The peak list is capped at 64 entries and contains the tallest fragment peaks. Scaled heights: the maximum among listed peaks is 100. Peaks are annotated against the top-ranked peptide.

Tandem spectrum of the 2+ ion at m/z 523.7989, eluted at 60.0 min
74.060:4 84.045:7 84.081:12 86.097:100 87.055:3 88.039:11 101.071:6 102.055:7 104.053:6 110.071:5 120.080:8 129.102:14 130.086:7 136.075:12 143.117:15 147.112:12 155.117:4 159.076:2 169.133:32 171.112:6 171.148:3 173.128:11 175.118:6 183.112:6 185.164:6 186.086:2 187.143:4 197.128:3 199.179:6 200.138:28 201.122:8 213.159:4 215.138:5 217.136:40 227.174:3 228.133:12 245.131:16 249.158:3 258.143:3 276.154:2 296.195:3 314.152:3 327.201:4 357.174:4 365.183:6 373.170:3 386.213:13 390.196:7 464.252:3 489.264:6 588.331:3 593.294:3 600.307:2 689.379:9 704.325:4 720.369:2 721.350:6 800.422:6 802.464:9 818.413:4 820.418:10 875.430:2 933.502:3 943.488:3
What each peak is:
- 86.097: Imm-L/I
- 217.136: a2
- 245.131: b2
- 129.102: y1-H2O
- 147.112: y1
- 84.081: Imm-K-NH3
- 802.464: y7
- 689.379: y6
- 84.045: Imm-E-H2O
- 130.086: y1-NH3
- 102.055: Imm-E
- 390.196: y3
- 489.264: y4
- 104.053: Imm-M
- 74.060: Imm-T
- 588.331: y5
- 258.143: y2-H2O
- 87.055: Imm-N
- 933.502: y8
- 373.170: y3-NH3
- 276.154: y2
Top hit: IMITVVNEK (confident, 99%)
Mods: none | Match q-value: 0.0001 | Species: Sparus aurata | Observed mass: 1045.583 Da | Order not shown by the fragments: none
Probable co-eluting peptide: NLVQEVSMK (2+, m/z 524.28): b2 228.133, b3 327.201, y3 365.183, y4 464.252, y5 593.294, y6 721.350, y7 820.418

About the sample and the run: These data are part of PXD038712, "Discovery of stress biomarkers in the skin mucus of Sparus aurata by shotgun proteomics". The sample under study is from Sparus aurata. Experimental condition: material: skin mucus; treatment: hypoxia. Peptides were generated by digestion with trypsin. The measurements were made on Q Exactive.